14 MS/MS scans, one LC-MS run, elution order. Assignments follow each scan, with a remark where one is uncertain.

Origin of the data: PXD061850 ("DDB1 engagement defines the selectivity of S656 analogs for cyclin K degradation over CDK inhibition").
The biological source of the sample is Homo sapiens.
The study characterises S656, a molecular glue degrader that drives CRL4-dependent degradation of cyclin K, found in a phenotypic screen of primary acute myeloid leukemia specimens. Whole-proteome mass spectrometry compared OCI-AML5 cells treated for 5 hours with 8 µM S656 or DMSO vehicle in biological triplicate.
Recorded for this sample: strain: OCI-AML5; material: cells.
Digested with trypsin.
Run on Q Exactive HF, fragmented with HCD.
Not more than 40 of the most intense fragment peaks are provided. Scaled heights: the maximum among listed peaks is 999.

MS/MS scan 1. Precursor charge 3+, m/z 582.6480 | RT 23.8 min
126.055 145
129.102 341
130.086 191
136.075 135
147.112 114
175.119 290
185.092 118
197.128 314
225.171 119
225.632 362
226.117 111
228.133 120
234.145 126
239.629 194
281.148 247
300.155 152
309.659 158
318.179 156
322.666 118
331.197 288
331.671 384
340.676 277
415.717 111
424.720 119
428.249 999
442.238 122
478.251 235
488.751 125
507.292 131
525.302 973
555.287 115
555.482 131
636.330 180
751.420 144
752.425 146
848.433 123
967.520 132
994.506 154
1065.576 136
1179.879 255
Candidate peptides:
1. (+26.02)-RGTHTTVSQVQPPPSK 75%
Matched peaks:
126.055 145 ?
129.102 341 y1-H2O
130.086 191 y1-NH3
136.075 135 ?
147.112 114 y1
175.119 290 ?
185.092 118 int. PS
197.128 314 ?
225.171 119 ?
225.632 362 ?
226.117 111 int. QP
228.133 120 int. QV
234.145 126 y2
239.629 194 b4 2+
281.148 247 b5-H2O 2+
300.155 152 ?
309.659 158 ?
318.179 156 y6-H2O 2+
322.666 118 ?
331.197 288 y3
331.671 384 b6-H2O 2+
340.676 277 b6 2+
415.717 111 ?
424.720 119 b8-H2O 2+
428.249 999 y4
442.238 122 ?
478.251 235 b4
488.751 125 b9-H2O 2+
507.292 131 y5-H2O
525.302 973 y5
555.287 115 ?
555.482 131 ?
636.330 180 y6-NH3
751.420 144 ?
752.425 146 y7
848.433 123 b8-H2O
967.520 132 y9
994.506 154 b9
1065.576 136 ?
1179.879 255 ?

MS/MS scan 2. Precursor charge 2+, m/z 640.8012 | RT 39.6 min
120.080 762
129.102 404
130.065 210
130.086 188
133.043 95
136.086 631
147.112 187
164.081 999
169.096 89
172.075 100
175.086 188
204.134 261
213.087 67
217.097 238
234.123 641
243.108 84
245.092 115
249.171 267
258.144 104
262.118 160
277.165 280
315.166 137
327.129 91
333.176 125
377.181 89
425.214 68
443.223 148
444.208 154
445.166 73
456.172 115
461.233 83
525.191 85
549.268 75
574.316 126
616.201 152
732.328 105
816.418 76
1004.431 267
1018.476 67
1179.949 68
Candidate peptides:
1. NFSDNQLQEGK at M+1 90%
Matched intensity: 45%
Bond coverage: 7 of 10
Matched peaks:
120.080 762 imm F
129.102 404 y1-H2O
130.065 210 ?
130.086 188 y1-NH3
133.043 95 ?
136.086 631 ?
147.112 187 y1
164.081 999 ?
169.096 89 ?
172.075 100 ?
175.086 188 ?
204.134 261 y2
213.087 67 ?
217.097 238 ?
234.123 641 a2
243.108 84 ?
245.092 115 b2-NH3
249.171 267 ?
258.144 104 ?
262.118 160 b2
277.165 280 ?
315.166 137 y3-H2O
327.129 91 ?
333.176 125 y3
377.181 89 ?
425.214 68 ?
443.223 148 y4-H2O
444.208 154 y4-NH3
445.166 73 int. SDNQ
456.172 115 ?
461.233 83 y4
525.191 85 ?
549.268 75 ?
574.316 126 y5
616.201 152 ?
732.328 105 ?
816.418 76 y7
1004.431 267 ?
1018.476 67 y9
1179.949 68 ?

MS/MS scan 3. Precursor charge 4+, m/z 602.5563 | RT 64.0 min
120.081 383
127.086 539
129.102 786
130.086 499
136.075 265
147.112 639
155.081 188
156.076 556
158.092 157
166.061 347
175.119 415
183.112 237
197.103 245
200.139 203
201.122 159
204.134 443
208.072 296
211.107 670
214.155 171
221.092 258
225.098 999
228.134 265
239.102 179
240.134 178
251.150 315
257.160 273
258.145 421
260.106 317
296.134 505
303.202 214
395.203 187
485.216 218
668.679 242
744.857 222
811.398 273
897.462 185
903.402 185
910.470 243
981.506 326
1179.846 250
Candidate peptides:
1. (+26.02)-QTMQVDEHARPQTTLEQLQK 30%
Matched peaks:
120.081 383 ?
127.086 539 a1
129.102 786 y1-H2O
130.086 499 y1-NH3
136.075 265 ?
147.112 639 y1
155.081 188 b1
156.076 556 ?
158.092 157 ?
166.061 347 ?
175.119 415 ?
183.112 237 ?
197.103 245 ?
200.139 203 ?
201.122 159 ?
204.134 443 ?
208.072 296 ?
211.107 670 ?
214.155 171 ?
221.092 258 ?
225.098 999 ?
228.134 265 a2
239.102 179 b2-NH3
240.134 178 ?
251.150 315 ?
257.160 273 y2-H2O
258.145 421 y2-NH3
260.106 317 ?
296.134 505 ?
303.202 214 ?
395.203 187 ?
485.216 218 ?
668.679 242 ?
744.857 222 ?
811.398 273 ?
897.462 185 y15 2+
903.402 185 ?
910.470 243 ?
981.506 326 ?
1179.846 250 ?

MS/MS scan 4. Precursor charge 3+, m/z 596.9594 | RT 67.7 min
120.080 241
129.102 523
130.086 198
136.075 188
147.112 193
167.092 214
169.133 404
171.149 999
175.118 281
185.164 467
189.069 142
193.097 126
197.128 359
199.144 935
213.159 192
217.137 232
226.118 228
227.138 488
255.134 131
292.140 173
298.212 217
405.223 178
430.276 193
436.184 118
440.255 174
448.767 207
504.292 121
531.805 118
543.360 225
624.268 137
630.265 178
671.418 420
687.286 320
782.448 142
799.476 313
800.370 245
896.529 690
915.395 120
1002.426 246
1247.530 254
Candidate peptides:
1. VVVLMGSTSDLGH(+57.02)C(+57.02)EK 75%
Matched peaks:
120.080 241 ?
129.102 523 y1-H2O
130.086 198 y1-NH3
136.075 188 ?
147.112 193 y1
167.092 214 ?
169.133 404 ?
171.149 999 a2
175.118 281 ?
185.164 467 ?
189.069 142 ?
193.097 126 ?
197.128 359 ?
199.144 935 b2
213.159 192 ?
217.137 232 ?
226.118 228 ?
227.138 488 ?
255.134 131 ?
292.140 173 ?
298.212 217 b3
405.223 178 ?
430.276 193 ?
436.184 118 y3
440.255 174 ?
448.767 207 ?
504.292 121 ?
531.805 118 ?
543.360 225 ?
624.268 137 y11 2+
630.265 178 y4
671.418 420 ?
687.286 320 y5
782.448 142 ?
799.476 313 ?
800.370 245 y6
896.529 690 ?
915.395 120 y7
1002.426 246 y8
1247.530 254 y11

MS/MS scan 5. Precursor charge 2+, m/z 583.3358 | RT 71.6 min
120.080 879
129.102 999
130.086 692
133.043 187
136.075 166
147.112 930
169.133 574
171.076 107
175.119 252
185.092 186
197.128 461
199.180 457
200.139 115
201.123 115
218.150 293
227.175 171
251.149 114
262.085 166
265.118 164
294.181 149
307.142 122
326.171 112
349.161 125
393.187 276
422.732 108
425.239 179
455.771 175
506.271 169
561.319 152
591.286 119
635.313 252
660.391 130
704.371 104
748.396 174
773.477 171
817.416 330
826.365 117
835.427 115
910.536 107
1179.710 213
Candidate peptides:
1. (+26.02)-TGAHLELSLAK 80%
Matched peaks:
120.080 879 ?
129.102 999 y1-H2O
130.086 692 y1-NH3
133.043 187 ?
136.075 166 ?
147.112 930 y1
169.133 574 ?
171.076 107 ?
175.119 252 ?
185.092 186 b2
197.128 461 ?
199.180 457 ?
200.139 115 y2-H2O
201.123 115 y2-NH3
218.150 293 y2
227.175 171 ?
251.149 114 ?
262.085 166 ?
265.118 164 ?
294.181 149 ?
307.142 122 ?
326.171 112 ?
349.161 125 ?
393.187 276 b4
422.732 108 ?
425.239 179 ?
455.771 175 y8 2+
506.271 169 b5
561.319 152 ?
591.286 119 ?
635.313 252 b6
660.391 130 y6
704.371 104 ?
748.396 174 b7
773.477 171 y7
817.416 330 b8-H2O
826.365 117 ?
835.427 115 b8
910.536 107 y8
1179.710 213 ?

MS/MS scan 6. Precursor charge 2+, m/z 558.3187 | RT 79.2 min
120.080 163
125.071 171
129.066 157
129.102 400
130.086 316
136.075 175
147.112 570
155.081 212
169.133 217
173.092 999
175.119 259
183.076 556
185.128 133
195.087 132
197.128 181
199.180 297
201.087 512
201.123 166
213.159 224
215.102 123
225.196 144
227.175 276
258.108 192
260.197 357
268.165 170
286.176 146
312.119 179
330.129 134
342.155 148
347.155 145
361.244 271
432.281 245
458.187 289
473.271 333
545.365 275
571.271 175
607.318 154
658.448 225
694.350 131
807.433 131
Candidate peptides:
1. (+26.02)-SSEQILATLK 90%
Error: -0.5 ppm
Matched intensity: 67%
Bond coverage: 8 of 9
From protein: Pre-mRNA-processing factor 19 (PRPF19, Q9UMS4)
Organism: Homo sapiens
Matched peaks:
120.080 163 ?
125.071 171 ?
129.066 157 ?
129.102 400 y1-H2O
130.086 316 y1-NH3
136.075 175 ?
147.112 570 y1
155.081 212 ?
169.133 217 ?
173.092 999 a2
175.119 259 ?
183.076 556 b2-H2O
185.128 133 int. LA
195.087 132 ?
197.128 181 ?
199.180 297 int. IL-CO
201.087 512 b2
201.123 166 ?
213.159 224 ?
215.102 123 ?
225.196 144 ?
227.175 276 int. IL
258.108 192 int. EQ
260.197 357 y2
268.165 170 int. LAT-H2O
286.176 146 int. LAT
312.119 179 b3-H2O
330.129 134 b3
342.155 148 ?
347.155 145 ?
361.244 271 y3
432.281 245 y4
458.187 289 b4
473.271 333 ?
545.365 275 y5
571.271 175 b5
607.318 154 ?
658.448 225 y6
694.350 131 ?
807.433 131 ?

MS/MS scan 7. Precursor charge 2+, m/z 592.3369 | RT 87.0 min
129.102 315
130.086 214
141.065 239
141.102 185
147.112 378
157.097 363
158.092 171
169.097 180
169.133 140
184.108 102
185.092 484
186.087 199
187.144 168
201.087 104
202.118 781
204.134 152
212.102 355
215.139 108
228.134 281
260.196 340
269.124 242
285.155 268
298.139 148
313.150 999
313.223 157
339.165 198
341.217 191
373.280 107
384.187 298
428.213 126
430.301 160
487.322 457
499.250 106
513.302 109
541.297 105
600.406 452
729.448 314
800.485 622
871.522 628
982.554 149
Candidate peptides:
1. (+26.02)-TGQAAELGGLLK 85%
Error: -1.3 ppm
Matched intensity: 68%
Bond coverage: 10 of 11
From protein: 26S proteasome non-ATPase regulatory subunit 11 (PSMD11, O00231)
Organism: Homo sapiens
Matched peaks:
129.102 315 y1-H2O
130.086 214 y1-NH3
141.065 239 ?
141.102 185 ?
147.112 378 y1
157.097 363 a2
158.092 171 int. GQ-CO
169.097 180 ?
169.133 140 ?
184.108 102 ?
185.092 484 b2
186.087 199 int. GQ
187.144 168 ?
201.087 104 int. AE
202.118 781 ?
204.134 152 ?
212.102 355 ?
215.139 108 ?
228.134 281 int. LGG
260.196 340 y2
269.124 242 ?
285.155 268 a3
298.139 148 ?
313.150 999 b3
313.223 157 ?
339.165 198 ?
341.217 191 int. LGGL
373.280 107 y3
384.187 298 b4
428.213 126 ?
430.301 160 y4
487.322 457 y5
499.250 106 ?
513.302 109 ?
541.297 105 ?
600.406 452 y6
729.448 314 y7
800.485 622 y8
871.522 628 y9
982.554 149 y10-NH3

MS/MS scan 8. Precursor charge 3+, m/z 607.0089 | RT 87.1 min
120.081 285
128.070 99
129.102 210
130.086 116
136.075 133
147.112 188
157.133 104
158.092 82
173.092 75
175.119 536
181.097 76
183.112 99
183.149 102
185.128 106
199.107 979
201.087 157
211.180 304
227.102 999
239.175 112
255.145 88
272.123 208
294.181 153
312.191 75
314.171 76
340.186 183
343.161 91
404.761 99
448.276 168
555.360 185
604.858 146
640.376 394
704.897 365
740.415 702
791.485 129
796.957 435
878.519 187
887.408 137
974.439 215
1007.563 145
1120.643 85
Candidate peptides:
1. (+26.02)-EALAEAALESPRPALVR 90%
Error: +2.7 ppm
Matched intensity: 75%
Bond coverage: 9 of 16
From protein: Na(+)/H(+) exchange regulatory cofactor NHE-RF1 (NHERF1, O14745)
Organism: Homo sapiens
Matched peaks:
120.081 285 ?
128.070 99 a1
129.102 210 ?
130.086 116 ?
136.075 133 ?
147.112 188 ?
157.133 104 int. AL-CO
158.092 82 y1-NH3
173.092 75 int. AE-CO
175.119 536 y1
181.097 76 ?
183.112 99 ?
183.149 102 ?
185.128 106 int. AL
199.107 979 a2
201.087 157 int. AE
211.180 304 ?
227.102 999 b2
239.175 112 ?
255.145 88 ?
272.123 208 int. AEA
294.181 153 ?
312.191 75 a3
314.171 76 int. LAE
340.186 183 b3
343.161 91 int. AEAA
404.761 99 y7 2+
448.276 168 y8 2+
555.360 185 y5
604.858 146 y11 2+
640.376 394 y12 2+
704.897 365 y13 2+
740.415 702 y14 2+
791.485 129 y7-NH3
796.957 435 y15 2+
878.519 187 y8-NH3
887.408 137 ?
974.439 215 ?
1007.563 145 y9-NH3
1120.643 85 y10-NH3

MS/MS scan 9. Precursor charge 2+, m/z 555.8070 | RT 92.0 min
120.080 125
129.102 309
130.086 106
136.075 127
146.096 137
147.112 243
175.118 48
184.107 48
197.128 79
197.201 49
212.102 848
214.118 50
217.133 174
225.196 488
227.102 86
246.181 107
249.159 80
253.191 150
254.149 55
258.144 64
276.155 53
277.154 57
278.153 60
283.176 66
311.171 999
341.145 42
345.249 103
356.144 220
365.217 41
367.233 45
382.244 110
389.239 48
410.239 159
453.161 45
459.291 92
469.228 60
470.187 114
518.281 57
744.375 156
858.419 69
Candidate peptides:
1. (+26.02)-ILNPEEIEK 85%
Error: +2.3 ppm
Matched intensity: 37%
Bond coverage: 6 of 8
From protein: Proteasome subunit alpha type-7 (PSMA7, O14818)
Organism: Homo sapiens
Matched peaks:
120.080 125 ?
129.102 309 y1-H2O
130.086 106 y1-NH3
136.075 127 ?
146.096 137 ?
147.112 243 y1
175.118 48 ?
184.107 48 ?
197.128 79 ?
197.201 49 ?
212.102 848 ?
214.118 50 ?
217.133 174 ?
225.196 488 a2
227.102 86 ?
246.181 107 ?
249.159 80 ?
253.191 150 b2
254.149 55 ?
258.144 64 y2-H2O
276.155 53 y2
277.154 57 ?
278.153 60 ?
283.176 66 ?
311.171 999 ?
341.145 42 int. NPE
345.249 103 ?
356.144 220 int. PEE
365.217 41 ?
367.233 45 b3
382.244 110 ?
389.239 48 y3
410.239 159 ?
453.161 45 ?
459.291 92 ?
469.228 60 int. PEEI
470.187 114 int. NPEE
518.281 57 y4
744.375 156 y6
858.419 69 y7

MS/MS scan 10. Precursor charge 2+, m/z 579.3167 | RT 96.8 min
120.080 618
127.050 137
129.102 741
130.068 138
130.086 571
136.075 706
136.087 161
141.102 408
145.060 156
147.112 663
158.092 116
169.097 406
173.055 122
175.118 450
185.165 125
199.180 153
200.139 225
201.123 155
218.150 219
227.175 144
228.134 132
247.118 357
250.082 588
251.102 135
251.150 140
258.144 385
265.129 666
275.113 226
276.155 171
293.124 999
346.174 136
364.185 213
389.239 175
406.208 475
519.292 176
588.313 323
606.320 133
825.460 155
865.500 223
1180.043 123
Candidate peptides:
1. (+26.02)-EHLLSYLEK 85%
Error: +5.2 ppm
Matched intensity: 62%
Bond coverage: 7 of 8
From protein: Tropomodulin-3 (TMOD3, Q9NYL9)
Organism: Homo sapiens
Matched peaks:
120.080 618 ?
127.050 137 ?
129.102 741 y1-H2O
130.068 138 ?
130.086 571 y1-NH3
136.075 706 imm Y
136.087 161 ?
141.102 408 ?
145.060 156 ?
147.112 663 y1
158.092 116 ?
169.097 406 ?
173.055 122 ?
175.118 450 ?
185.165 125 ?
199.180 153 int. LL-CO
200.139 225 ?
201.123 155 int. LS
218.150 219 ?
227.175 144 int. LL
228.134 132 ?
247.118 357 ?
250.082 588 ?
251.102 135 int. SY
251.150 140 int. HL
258.144 385 y2-H2O
265.129 666 a2
275.113 226 b2-H2O
276.155 171 y2
293.124 999 b2
346.174 136 int. LSY-H2O
364.185 213 int. LSY
389.239 175 y3
406.208 475 b3
519.292 176 b4
588.313 323 b5-H2O
606.320 133 b5
825.460 155 ?
865.500 223 y7
1180.043 123 ?

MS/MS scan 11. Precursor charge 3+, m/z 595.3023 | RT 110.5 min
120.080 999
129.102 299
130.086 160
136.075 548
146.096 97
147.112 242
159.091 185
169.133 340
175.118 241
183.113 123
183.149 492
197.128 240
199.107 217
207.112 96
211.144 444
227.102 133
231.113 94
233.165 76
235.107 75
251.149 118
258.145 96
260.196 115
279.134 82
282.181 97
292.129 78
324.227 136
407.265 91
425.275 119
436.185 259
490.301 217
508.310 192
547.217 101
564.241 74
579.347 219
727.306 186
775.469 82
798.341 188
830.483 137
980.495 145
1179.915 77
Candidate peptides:
1. (+26.02)-LALTTAEFLAYQC(+57.02)EK 85%
Error: -0.6 ppm
Matched intensity: 64%
Bond coverage: 8 of 14
Matched peaks:
120.080 999 imm F
129.102 299 y1-H2O
130.086 160 y1-NH3
136.075 548 imm Y
146.096 97 ?
147.112 242 y1
159.091 185 ?
169.133 340 ?
175.118 241 ?
183.113 123 ?
183.149 492 a2
197.128 240 ?
199.107 217 ?
207.112 96 int. AY-CO
211.144 444 b2
227.102 133 ?
231.113 94 ?
233.165 76 ?
235.107 75 int. AY
251.149 118 ?
258.145 96 y2-H2O
260.196 115 ?
279.134 82 ?
282.181 97 ?
292.129 78 int. YQ
324.227 136 b3
407.265 91 b4-H2O
425.275 119 b4
436.185 259 y3
490.301 217 ?
508.310 192 b5-H2O
547.217 101 y4-NH3
564.241 74 y4
579.347 219 b6-H2O
727.306 186 y5
775.469 82 ?
798.341 188 y6
830.483 137 ?
980.495 145 ?
1179.915 77 ?

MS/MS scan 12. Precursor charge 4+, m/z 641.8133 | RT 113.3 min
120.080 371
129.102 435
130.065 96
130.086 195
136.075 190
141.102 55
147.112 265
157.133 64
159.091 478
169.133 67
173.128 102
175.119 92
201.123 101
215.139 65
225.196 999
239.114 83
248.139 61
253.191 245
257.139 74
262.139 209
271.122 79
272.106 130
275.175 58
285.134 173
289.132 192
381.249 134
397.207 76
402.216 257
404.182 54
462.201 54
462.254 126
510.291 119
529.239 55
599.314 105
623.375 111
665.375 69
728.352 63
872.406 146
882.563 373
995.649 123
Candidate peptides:
1. (+26.02)-LIQFHFHWGSLDGQGSEHTVDK 40%
Matched peaks:
120.080 371 imm F
129.102 435 y1-H2O
130.065 96 ?
130.086 195 y1-NH3
136.075 190 ?
141.102 55 ?
147.112 265 y1
157.133 64 ?
159.091 478 imm W
169.133 67 ?
173.128 102 int. SL-CO
175.119 92 ?
201.123 101 int. SL
215.139 65 ?
225.196 999 a2
239.114 83 int. HT
248.139 61 ?
253.191 245 b2
257.139 74 int. FH-CO
262.139 209 y2
271.122 79 ?
272.106 130 ?
275.175 58 ?
285.134 173 int. FH
289.132 192 ?
381.249 134 b3
397.207 76 ?
402.216 257 ?
404.182 54 ?
462.201 54 ?
462.254 126 y4
510.291 119 ?
529.239 55 ?
599.314 105 y5
623.375 111 ?
665.375 69 b5
728.352 63 y6
872.406 146 y8
882.563 373 ?
995.649 123 ?

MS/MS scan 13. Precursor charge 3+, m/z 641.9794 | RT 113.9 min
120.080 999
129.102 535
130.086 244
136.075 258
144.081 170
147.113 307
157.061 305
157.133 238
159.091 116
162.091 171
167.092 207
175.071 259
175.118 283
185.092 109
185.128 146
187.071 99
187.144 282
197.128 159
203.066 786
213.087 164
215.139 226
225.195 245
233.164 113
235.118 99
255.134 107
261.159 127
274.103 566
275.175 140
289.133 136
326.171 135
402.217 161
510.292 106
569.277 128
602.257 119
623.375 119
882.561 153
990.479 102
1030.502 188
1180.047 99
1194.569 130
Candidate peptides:
1. SDALETLGFLNH(+57.02)YQMK 35%
Matched peaks:
120.080 999 imm F
129.102 535 y1-H2O
130.086 244 y1-NH3
136.075 258 imm Y
144.081 170 ?
147.113 307 y1
157.061 305 ?
157.133 238 int. AL-CO
159.091 116 ?
162.091 171 ?
167.092 207 ?
175.071 259 a2
175.118 283 ?
185.092 109 ?
185.128 146 int. AL
187.071 99 int. DA
187.144 282 int. TL-CO
197.128 159 int. TL-H2O
203.066 786 b2
213.087 164 ?
215.139 226 int. TL
225.195 245 ?
233.164 113 int. FL-CO
235.118 99 ?
255.134 107 ?
261.159 127 int. FL
274.103 566 b3
275.175 140 ?
289.133 136 ?
326.171 135 ?
402.217 161 ?
510.292 106 ?
569.277 128 y4
602.257 119 ?
623.375 119 ?
882.561 153 ?
990.479 102 y7
1030.502 188 ?
1180.047 99 ?
1194.569 130 y9

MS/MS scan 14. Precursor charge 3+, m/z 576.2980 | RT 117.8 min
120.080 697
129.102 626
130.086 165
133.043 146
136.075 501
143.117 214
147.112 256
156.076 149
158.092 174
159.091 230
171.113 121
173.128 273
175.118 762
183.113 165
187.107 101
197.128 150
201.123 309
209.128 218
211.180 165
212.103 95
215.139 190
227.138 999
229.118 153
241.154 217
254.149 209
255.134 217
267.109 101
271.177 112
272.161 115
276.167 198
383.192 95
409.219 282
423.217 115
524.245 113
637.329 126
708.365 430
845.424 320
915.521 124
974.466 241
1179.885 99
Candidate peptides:
1. (+26.02)-DLQGLTVEHAIDSFR 85%
Error: +2.1 ppm
Matched intensity: 66%
Bond coverage: 9 of 14
From protein: U4/U6.U5 tri-snRNP-associated protein 1 (SART1, O43290)
Organism: Homo sapiens
Matched peaks:
120.080 697 imm F
129.102 626 ?
130.086 165 ?
133.043 146 ?
136.075 501 ?
143.117 214 int. GL-CO
147.112 256 ?
156.076 149 ?
158.092 174 y1-NH3
159.091 230 ?
171.113 121 int. GL
173.128 273 int. TV-CO
175.118 762 y1
183.113 165 int. TV-H2O
187.107 101 ?
197.128 150 int. LT-H2O
201.123 309 int. TV
209.128 218 ?
211.180 165 ?
212.103 95 ?
215.139 190 int. LT
227.138 999 a2
229.118 153 int. VE
241.154 217 ?
254.149 209 int. GLT-H2O
255.134 217 b2
267.109 101 int. EH
271.177 112 ?
272.161 115 int. GLT
276.167 198 ?
383.192 95 b3
409.219 282 y3
423.217 115 y7 2+
524.245 113 y4
637.329 126 y5
708.365 430 y6
845.424 320 y7
915.521 124 ?
974.466 241 y8
1179.885 99 ?